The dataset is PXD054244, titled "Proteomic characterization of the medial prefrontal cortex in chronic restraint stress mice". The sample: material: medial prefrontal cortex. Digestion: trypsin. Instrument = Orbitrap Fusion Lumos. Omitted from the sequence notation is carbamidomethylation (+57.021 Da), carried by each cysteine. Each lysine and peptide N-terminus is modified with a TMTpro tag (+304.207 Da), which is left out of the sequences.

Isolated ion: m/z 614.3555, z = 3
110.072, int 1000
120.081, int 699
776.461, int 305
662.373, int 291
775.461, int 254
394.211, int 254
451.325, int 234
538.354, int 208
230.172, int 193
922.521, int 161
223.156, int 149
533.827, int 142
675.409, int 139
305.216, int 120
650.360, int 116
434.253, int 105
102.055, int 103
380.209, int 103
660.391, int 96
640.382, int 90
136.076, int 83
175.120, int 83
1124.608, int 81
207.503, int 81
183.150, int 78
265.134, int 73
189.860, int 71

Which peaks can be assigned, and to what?
451.325 y1; 538.354 y2; 675.409 y3; 434.253 b1; 662.373 b3; 775.461 b4; 922.521 b5; 102.055 immonium E; 110.072 immonium H; 120.081 immonium F; 305.216 cleaved tag

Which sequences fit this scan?
EVELFMLHSK
Est. probability: 0.99